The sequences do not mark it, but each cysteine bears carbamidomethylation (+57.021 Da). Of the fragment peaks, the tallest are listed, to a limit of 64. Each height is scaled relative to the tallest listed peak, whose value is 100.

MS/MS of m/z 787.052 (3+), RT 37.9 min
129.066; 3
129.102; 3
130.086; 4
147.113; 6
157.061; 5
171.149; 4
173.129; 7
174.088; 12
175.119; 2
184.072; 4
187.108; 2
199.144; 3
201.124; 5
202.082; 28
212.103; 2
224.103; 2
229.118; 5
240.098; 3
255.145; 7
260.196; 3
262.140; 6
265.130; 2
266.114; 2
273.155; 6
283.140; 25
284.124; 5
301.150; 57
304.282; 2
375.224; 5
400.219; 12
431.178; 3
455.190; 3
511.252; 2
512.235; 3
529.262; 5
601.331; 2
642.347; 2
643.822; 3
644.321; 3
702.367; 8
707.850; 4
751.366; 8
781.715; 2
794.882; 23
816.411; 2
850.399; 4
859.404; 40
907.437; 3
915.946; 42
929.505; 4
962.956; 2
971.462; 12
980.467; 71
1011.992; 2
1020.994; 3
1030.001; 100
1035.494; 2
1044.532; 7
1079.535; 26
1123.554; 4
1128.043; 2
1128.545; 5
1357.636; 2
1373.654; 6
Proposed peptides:
1) NSVVEIESSQGQRENPTEIDK: very high
Matched intensity: 87%
From protein: Zinc finger protein 337 (ZNF337, Q9Y3M9)
Protein positions: 147-167
Protein's organism: Homo sapiens
Neutral mass: 2358.134 Da
Assignments: 129.102 is y1-H2O, 130.086 is y1-NH3, 147.113 is y1, 171.149 is internal VV-CO, 174.088 is a2, 184.072 is b2-H2O, 187.108 is internal SV, 199.144 is internal VV, 201.124 is internal VE-CO, 202.082 is b2, 212.103 is internal NP, 229.118 is internal VE, 262.140 is y2, 273.155 is a3, 283.140 is b3-H2O, 284.124 is b3-NH3, 301.150 is b3, 375.224 is y3, 400.219 is b4, 511.252 is b5-H2O, 512.235 is b5-NH3, 529.262 is b5, 642.347 is b6, 643.822 is y11²⁺, 644.321 is y11²⁺ M+1, 702.367 is y6, 707.850 is b13²⁺, 751.366 is y13²⁺, 794.882 is y14²⁺, 816.411 is y7, 850.399 is y15-H2O²⁺, 859.404 is y15²⁺, 907.437 is y16-NH3²⁺, 915.946 is y16²⁺, 971.462 is y17-H2O²⁺, 980.467 is y17²⁺, 1020.994 is y18-H2O²⁺, 1030.001 is y18²⁺, 1079.535 is y19²⁺

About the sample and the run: Material from Homo sapiens was analysed. Experimental condition: strain: U2OS; material: cells; method: Q Exactive HF; fraction: F1. Proteolysis: trypsin. MS2 fragmentation method: HCD.